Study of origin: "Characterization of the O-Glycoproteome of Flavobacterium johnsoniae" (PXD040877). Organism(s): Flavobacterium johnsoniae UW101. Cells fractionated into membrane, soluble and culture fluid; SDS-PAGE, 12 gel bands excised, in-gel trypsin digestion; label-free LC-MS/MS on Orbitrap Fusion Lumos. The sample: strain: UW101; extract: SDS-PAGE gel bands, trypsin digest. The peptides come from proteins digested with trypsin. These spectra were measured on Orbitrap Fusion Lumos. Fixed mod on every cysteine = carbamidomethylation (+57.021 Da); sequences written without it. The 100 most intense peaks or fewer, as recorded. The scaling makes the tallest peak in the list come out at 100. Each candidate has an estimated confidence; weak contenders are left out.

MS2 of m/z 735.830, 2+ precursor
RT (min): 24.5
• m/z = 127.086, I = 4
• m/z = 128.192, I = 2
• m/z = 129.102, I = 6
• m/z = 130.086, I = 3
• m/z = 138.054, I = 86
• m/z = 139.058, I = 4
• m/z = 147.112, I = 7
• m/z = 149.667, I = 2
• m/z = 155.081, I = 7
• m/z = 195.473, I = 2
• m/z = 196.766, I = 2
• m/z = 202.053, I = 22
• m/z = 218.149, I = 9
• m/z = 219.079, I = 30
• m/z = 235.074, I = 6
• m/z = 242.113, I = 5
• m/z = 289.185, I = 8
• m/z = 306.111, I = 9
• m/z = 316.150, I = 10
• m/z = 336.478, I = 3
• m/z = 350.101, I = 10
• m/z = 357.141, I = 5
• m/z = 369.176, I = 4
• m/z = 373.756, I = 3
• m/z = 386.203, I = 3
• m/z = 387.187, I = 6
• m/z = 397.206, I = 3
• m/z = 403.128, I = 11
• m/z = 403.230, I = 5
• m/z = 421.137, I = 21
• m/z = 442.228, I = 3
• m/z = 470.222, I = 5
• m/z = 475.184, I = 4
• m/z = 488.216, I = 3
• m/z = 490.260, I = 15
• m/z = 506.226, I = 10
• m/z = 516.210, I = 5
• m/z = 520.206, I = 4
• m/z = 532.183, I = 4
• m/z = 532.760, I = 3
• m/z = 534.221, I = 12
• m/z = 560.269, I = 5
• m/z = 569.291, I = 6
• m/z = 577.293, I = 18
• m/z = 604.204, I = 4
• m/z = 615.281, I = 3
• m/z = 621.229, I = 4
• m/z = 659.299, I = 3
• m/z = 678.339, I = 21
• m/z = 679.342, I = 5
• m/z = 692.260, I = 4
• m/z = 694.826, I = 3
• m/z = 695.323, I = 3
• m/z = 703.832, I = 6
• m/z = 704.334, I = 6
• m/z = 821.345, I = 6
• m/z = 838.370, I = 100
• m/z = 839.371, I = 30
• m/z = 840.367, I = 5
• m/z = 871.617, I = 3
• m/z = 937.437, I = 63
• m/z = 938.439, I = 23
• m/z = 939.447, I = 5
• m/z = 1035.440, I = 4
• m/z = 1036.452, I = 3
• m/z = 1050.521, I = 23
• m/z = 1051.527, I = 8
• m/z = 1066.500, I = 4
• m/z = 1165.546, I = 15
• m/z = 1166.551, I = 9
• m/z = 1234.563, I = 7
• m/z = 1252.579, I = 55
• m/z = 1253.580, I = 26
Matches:
1. AM(ox)SDLVCTSSNAAK: confident
Mods: oxidation on M2 | Matched intensity: 77% | Backbone bonds with an ion: 12 of 13 | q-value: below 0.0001 | Taxon: Flavobacterium johnsoniae | Observed mass: 1469.645 Da
Peak labels:
y1-H2O: 129.102
y1-NH3: 130.086
y1: 147.112
b2-CH4SO: 155.081
y2: 218.149
b2: 219.079
internal-M(ox)S: 235.074
b3-CH4SO: 242.113
y3: 289.185
b3: 306.111
internal-SDL: 316.150
internal-M(ox)SD: 350.101
b4-CH4SO: 357.141
y4-NH3: 386.203
b4-H2O: 403.128
y4: 403.230
b4: 421.137
b5-CH4SO: 470.222
internal-DLVC: 488.216
y5: 490.260
a5: 506.226
b5-H2O: 516.210
b5: 534.221
y6-NH3: 560.269
b6-CH4SO: 569.291
y6: 577.293
b6-H2O: 615.281
y7: 678.339
y7 isotope: 679.342
precursor-CH4SO^2: 703.832
precursor-CH4SO^2 isotope: 704.334
y8-NH3: 821.345
y8: 838.370
y8 isotope: 839.371
y8 2nd isotope: 840.367
y9: 937.437
y9 isotope: 938.439
y9 2nd isotope: 939.447
y10: 1050.521
y10 isotope: 1051.527
y11: 1165.546
y11 isotope: 1166.551
y12-H2O: 1234.563
y12: 1252.579
y12 isotope: 1253.580